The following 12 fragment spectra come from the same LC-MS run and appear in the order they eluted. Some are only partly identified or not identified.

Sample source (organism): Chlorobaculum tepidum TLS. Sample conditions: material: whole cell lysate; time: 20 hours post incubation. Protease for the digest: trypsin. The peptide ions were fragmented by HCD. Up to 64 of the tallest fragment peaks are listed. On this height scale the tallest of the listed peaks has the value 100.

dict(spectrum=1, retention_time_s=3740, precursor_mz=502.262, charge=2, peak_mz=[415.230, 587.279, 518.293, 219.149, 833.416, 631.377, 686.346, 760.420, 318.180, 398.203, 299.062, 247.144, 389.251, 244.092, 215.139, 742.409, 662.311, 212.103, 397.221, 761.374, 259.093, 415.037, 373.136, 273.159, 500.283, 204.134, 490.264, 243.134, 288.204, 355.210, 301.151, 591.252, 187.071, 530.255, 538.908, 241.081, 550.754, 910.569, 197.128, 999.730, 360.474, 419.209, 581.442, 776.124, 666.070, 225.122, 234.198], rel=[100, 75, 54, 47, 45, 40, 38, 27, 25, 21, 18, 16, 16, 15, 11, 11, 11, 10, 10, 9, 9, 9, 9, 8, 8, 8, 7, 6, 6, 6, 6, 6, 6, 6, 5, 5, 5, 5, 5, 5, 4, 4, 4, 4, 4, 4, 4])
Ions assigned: 415.230 is y4, 587.279 is y6, 219.149 is internal-VF-28, 833.416 is y8, 686.346 is b7, 318.180 is b3, 398.203 is y4-17, 247.144 is internal-VF, 212.103 is internal-PN, 397.221 is y4-18, 204.134 is y2, 301.151 is y3-17, 530.255 is y5
Interpretation: AVFVGDPNGK (99%)

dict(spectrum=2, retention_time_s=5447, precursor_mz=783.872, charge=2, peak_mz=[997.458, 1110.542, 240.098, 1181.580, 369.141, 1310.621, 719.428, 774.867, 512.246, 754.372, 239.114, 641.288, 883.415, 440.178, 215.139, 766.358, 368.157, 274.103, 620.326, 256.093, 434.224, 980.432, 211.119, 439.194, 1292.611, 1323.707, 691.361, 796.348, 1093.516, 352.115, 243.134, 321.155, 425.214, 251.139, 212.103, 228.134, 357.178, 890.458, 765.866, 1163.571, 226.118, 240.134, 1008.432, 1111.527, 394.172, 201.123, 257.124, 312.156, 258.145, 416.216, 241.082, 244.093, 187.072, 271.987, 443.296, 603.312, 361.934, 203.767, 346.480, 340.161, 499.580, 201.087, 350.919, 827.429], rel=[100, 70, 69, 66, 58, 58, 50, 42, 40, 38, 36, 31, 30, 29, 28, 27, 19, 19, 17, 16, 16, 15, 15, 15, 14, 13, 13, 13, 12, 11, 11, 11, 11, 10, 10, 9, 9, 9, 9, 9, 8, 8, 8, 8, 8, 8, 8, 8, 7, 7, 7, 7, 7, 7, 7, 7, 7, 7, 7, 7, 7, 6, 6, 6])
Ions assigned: 997.458 is y8, 1110.542 is y9, 240.098 is b2-17, 1181.580 is y10, 369.141 is b3-17, 1310.621 is y11, 774.867 is p-18(2+), 512.246 is y4, 754.372 is y6, 239.114 is b2-18, 641.288 is y5, 883.415 is y7, 440.178 is b4-17, 215.139 is internal-EL-28, 368.157 is b3-18, 980.432 is y8-17, 439.194 is b4-18, 1292.611 is y11-18, 796.348 is b7-17, 1093.516 is y9-17, 243.134 is internal-EL, 321.155 is y2-17, 425.214 is y3, 228.134 is internal-LN, 357.178 is internal-LNE, 1163.571 is y10-18, 257.124 is b2, 244.093 is internal-NE, 201.087 is internal-EA
Interpretation: QQEALNELESSYR (99%)

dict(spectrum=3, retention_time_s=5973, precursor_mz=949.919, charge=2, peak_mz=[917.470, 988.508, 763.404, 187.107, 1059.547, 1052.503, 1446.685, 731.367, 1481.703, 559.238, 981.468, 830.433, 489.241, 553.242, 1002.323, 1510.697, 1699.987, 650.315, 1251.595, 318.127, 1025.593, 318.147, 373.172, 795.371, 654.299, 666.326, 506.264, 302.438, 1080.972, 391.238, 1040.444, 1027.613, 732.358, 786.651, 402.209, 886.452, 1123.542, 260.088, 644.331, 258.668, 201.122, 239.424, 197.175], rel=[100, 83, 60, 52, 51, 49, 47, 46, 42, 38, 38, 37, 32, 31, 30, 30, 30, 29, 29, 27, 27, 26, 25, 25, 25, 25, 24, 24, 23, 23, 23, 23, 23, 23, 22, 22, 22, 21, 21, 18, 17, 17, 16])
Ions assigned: 917.470 is y9-64, 988.508 is y10-64, 1059.547 is y11-64, 1052.503 is y10, 1446.685 is y15-64, 731.367 is y7-64, 981.468 is y9, 830.433 is y8-64, 489.241 is y5-64, 553.242 is y5, 1510.697 is y15, 1251.595 is y12, 795.371 is y7, 666.326 is y6, 402.209 is y4-64, 1123.542 is y11
Interpretation: AMWGSDQAASVEISGM[Oxidation]SR (90%)

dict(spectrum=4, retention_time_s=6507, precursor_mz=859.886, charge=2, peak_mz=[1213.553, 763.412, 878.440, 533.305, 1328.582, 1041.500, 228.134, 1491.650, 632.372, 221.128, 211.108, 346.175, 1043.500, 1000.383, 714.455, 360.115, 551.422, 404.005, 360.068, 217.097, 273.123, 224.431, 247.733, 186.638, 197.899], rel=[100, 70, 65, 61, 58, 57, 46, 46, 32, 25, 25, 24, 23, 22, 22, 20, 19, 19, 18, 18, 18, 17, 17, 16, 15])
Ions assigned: 1213.553 is y11, 763.412 is y7, 878.440 is y8, 533.305 is y5, 1328.582 is y12, 1041.500 is y9, 228.134 is b2, 1491.650 is y13, 632.372 is y6, 211.108 is b2-17, 346.175 is y3-17
Interpretation: INYDGDYDMVGITSR (99%)

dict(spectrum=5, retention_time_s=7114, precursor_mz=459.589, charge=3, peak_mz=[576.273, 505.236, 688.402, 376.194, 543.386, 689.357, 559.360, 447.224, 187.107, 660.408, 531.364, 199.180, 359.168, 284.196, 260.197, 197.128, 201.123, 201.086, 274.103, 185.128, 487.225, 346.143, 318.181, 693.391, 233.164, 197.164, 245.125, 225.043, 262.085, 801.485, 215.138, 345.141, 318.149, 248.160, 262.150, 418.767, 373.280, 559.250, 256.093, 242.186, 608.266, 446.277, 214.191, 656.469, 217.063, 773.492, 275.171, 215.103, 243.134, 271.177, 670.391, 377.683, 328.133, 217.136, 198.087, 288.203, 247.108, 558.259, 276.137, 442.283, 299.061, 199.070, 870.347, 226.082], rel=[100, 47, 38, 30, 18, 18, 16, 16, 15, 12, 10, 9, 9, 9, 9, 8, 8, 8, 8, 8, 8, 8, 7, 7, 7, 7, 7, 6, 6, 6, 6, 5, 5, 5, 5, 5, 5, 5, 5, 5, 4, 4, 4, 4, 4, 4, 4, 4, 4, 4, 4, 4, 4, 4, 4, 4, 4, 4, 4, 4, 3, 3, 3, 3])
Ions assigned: 576.273 is y5, 505.236 is y4, 688.402 is b6, 376.194 is y3, 689.357 is y6, 559.360 is b5, 447.224 is internal-FGLE, 660.408 is a6, 531.364 is a5, 359.168 is y3-17, 201.086 is internal-AE, 185.128 is internal-IA, 487.225 is y4-18, 318.181 is internal-IFG, 245.125 is y2-17, 801.485 is b7, 215.138 is internal-LE-28, 262.150 is y2, 559.250 is y5-17, 242.186 is b2, 446.277 is b4, 214.191 is a2, 773.492 is a7, 243.134 is internal-LE, 271.177 is b5-18(2+), 670.391 is b6-18, 558.259 is y5-18
Interpretation: KIFGLEIAENSR (99%)

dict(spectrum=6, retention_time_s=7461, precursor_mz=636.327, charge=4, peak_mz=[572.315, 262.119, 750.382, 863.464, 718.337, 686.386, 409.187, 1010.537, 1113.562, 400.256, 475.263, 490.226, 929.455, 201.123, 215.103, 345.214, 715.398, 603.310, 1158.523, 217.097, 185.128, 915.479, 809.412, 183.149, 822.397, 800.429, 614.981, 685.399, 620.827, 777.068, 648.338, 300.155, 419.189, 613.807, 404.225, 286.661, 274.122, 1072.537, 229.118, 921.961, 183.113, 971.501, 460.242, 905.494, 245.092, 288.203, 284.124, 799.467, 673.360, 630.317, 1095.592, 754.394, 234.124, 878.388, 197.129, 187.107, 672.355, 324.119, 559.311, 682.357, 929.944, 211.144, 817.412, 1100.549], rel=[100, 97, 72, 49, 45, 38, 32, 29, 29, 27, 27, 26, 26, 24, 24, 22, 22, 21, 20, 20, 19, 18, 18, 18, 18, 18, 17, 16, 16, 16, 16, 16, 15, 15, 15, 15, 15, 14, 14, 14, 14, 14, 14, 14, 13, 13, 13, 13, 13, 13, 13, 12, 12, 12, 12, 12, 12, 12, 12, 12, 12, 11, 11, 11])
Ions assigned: 572.315 is y6, 1113.562 is y11, 475.263 is y5, 929.455 is b18(2+), 215.103 is b2, 800.429 is y8, 614.981 is y18(3+), 685.399 is y7, 300.155 is internal-DIA, 404.225 is y4, 286.661 is y6(2+), 274.122 is internal-AMA, 1072.537 is y21(2+), 921.961 is y18(2+), 971.501 is y19(2+), 187.107 is a2, 682.357 is y13(2+)
Interpretation: VDIAMAVHADGVHLGQQDLPASAAR (90%)
Further peaks fit a co-eluting peptide: FNFIGSALQM[Oxidation]K (2+, m/z 636.33): 262.119 is b2, 409.187 is b3, 750.382 is y7, 863.464 is y8, 1010.537 is y9

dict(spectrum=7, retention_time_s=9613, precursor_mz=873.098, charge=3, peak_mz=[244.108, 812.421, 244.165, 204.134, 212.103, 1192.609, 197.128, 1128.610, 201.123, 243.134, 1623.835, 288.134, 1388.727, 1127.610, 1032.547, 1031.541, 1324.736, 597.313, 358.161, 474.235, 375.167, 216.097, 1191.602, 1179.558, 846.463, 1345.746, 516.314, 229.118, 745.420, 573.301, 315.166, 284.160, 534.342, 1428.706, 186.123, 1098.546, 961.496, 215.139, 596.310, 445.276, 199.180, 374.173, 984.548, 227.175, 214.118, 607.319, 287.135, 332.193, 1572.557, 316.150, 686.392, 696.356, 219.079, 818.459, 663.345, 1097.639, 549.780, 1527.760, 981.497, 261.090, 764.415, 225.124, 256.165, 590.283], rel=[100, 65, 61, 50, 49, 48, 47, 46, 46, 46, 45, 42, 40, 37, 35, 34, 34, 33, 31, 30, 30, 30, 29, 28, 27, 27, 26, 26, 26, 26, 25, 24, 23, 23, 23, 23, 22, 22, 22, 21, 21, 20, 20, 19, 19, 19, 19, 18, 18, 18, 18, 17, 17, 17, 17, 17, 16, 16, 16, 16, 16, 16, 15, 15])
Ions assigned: 812.421 is y16(2+), 204.134 is y2, 1623.835 is y16, 288.134 is b3-18, 358.161 is internal-DLE, 375.167 is b4-18, 846.463 is y9, 516.314 is y5, 315.166 is y3-17, 284.160 is internal-PVS, 186.123 is y2-18, 1098.546 is y11, 961.496 is y10, 445.276 is y4, 374.173 is internal-LEM, 332.193 is y3, 316.150 is internal-SDL, 663.345 is internal-PVSIEH, 549.780 is y11(2+)
Interpretation: GTFSDLEMLPVSIEHDGSSVALQGK (90%)

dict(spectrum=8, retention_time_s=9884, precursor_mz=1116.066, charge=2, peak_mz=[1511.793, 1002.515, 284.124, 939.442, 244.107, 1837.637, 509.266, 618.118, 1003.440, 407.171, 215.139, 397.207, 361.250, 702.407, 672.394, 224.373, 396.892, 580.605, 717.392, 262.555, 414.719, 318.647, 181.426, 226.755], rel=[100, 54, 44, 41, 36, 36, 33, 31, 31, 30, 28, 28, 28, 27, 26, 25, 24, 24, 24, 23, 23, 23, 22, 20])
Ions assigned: 1511.793 is y14, 1002.515 is y9, 284.124 is internal-PGE, 1003.440 is b9, 407.171 is internal-WGY, 215.139 is a2, 397.207 is internal-PGEI, 702.407 is y6
Interpretation: ELWGYAPGEILGNEELIAEK (60%); alternatively other (40%)

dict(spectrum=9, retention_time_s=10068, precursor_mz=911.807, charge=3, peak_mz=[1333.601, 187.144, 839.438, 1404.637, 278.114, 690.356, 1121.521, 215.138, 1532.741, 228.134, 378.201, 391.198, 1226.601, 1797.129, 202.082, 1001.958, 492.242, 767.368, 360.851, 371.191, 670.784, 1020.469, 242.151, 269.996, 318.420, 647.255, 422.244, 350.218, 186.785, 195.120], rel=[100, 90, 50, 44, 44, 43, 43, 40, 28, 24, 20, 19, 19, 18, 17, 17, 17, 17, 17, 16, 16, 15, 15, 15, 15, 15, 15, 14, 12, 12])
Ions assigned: 1333.601 is y12, 187.144 is a2, 1404.637 is y13, 278.114 is internal-YN, 690.356 is y5, 1121.521 is y10, 215.138 is b2, 1532.741 is y14, 228.134 is internal-NI, 378.201 is b3, 391.198 is internal-LYN, 492.242 is b4, 371.191 is internal-IEAG, 1020.469 is y9, 242.151 is internal-AGI
Interpretation: TLYNIIIEAGIKAPDTGSADWTEVR (90%)

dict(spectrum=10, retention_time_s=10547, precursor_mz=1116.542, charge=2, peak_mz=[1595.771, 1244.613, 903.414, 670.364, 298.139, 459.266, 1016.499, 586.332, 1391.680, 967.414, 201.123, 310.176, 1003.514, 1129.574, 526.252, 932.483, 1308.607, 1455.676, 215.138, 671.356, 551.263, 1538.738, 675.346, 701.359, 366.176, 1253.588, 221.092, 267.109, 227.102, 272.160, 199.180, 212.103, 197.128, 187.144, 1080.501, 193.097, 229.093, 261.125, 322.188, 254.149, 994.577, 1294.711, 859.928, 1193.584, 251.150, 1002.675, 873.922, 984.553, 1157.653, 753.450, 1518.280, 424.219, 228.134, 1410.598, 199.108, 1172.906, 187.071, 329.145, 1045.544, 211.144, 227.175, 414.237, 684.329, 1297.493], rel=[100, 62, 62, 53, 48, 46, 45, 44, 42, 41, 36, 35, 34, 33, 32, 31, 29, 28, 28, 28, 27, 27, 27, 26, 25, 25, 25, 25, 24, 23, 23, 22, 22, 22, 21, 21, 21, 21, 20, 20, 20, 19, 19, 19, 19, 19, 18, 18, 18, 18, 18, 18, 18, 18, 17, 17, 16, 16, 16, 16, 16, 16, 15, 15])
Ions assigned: 1595.771 is y14-64, 1244.613 is y11-64, 903.414 is y8-64, 1016.499 is y9-64, 586.332 is y5-64, 1391.680 is y12-64, 967.414 is y8, 1308.607 is y11, 1455.676 is y12, 215.138 is b2, 1538.738 is y13-64, 701.359 is y6-64, 272.160 is b3, 197.128 is b2-18, 187.144 is a2, 1080.501 is y9, 254.149 is b3-18, 1193.584 is y10
Interpretation: LTGSTLGFFDLISDDQSIM[Oxidation]R (90%)

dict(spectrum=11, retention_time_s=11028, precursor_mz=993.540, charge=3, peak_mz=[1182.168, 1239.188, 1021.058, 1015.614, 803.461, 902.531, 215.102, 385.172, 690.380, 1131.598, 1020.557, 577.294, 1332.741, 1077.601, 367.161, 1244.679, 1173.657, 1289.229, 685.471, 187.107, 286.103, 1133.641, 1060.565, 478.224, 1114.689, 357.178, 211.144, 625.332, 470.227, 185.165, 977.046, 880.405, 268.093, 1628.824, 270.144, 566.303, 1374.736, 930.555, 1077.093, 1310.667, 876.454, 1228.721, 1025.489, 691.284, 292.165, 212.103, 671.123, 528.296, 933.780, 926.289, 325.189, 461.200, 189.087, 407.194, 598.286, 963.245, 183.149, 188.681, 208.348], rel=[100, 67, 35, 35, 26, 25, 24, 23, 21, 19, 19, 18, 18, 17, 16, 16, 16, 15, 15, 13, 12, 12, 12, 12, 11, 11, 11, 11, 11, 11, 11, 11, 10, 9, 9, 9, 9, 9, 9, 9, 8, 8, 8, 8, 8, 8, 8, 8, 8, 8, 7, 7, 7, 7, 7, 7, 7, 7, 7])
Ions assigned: 1182.168 is y21(2+), 1239.188 is y22(2+), 1021.058 is y18(2+) iso1, 1015.614 is y9, 803.461 is y7, 902.531 is y8, 215.102 is b2, 385.172 is b4-18, 690.380 is y6, 1020.557 is y18(2+), 577.294 is y5, 1077.601 is y19(2+) iso1, 1173.657 is y21-17(2+), 187.107 is a2, 1133.641 is y20(2+), 478.224 is y4, 1114.689 is y10, 211.144 is internal-PL, 977.046 is y17(2+), 1077.093 is y19(2+), 1228.721 is y11, 212.103 is internal-NP, 325.189 is internal-NPL, 461.200 is y4-17, 189.087 is internal-TS, 598.286 is b6-18, 183.149 is internal-PL-28
Interpretation: VDTSVNPLLSPREEVNNVLVILVTSDR (99%)

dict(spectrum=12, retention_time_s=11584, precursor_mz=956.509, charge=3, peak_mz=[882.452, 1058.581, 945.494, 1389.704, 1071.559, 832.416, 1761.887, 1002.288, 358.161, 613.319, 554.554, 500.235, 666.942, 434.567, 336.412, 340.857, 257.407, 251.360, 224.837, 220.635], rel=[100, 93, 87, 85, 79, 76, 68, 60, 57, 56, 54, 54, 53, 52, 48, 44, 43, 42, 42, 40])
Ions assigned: 1058.581 is y9, 945.494 is y8, 1389.704 is y12, 1071.559 is y20(2+), 832.416 is y7, 358.161 is internal-LDE, 613.319 is b6
Interpretation: LLDEAALPPSVTTGIEMALINLEATER (90%)